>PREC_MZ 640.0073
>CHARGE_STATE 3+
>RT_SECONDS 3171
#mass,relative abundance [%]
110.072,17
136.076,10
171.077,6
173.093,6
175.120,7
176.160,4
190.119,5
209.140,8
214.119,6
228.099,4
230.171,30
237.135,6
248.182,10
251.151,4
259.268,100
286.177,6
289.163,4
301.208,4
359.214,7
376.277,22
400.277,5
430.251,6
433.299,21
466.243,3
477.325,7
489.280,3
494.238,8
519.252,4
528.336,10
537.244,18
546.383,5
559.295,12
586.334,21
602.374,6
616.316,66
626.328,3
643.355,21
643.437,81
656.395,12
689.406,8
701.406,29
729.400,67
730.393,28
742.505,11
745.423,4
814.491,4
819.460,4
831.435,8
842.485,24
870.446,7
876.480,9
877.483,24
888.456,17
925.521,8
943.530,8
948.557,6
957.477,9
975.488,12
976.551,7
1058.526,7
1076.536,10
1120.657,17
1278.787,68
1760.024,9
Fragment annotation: {"175.12": "y1 +R", "289.16": "y2 +N", "489.28": "y4 +SI", "586.33": "y5 +P", "643.36": "y6 +G", "730.39": "y7 +S", "831.44": "y8 +T", "888.46": "y9 +G", "975.49": "y10 +S", "1076.54": "y11 +T", "359.21": "b1 +[+229.1629]-E", "430.25": "b2 +A", "559.30": "b3 +E", "616.32": "b4 +G", "729.40": "b5 +L", "842.49": "b6 +L", "943.53": "b7 +T", "626.33": "y6-NH3", "870.45": "y9-H2O", "957.48": "y10-H2O", "1058.53": "y11-H2O", "925.52": "b7-H2O", "701.41": "a5", "814.49": "a6", "230.17": "tag ion"}
Suggested sequence: [+229.1629]-EAEGLLTSGTSGPSINR - firm
Modified residues: a TMT 6/10/11-plex tag on the N-terminus | Chemical formula: C77[13C]4H137N22[15N]O30 | Calculated monoisotopic mass: 1917.0006 Da | Precursor error: -0.3 ppm | Explained intensity: 43% | Bonds covered: 15 of 16 | Protein match: Probable 2-ketogluconate reductase (yvcT, O32264) | Precursor neutral mass: 1917.000 Da | Order taken from the database: S14-I15

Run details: The sample originates from Bacillus subtilis PY79. The sample: strain: PY79; material: mature spores; extract: high pH reversed-phase peptide fraction; fraction: 3. Enzyme used for proteolysis: trypsin. Spectrometer: Orbitrap Fusion.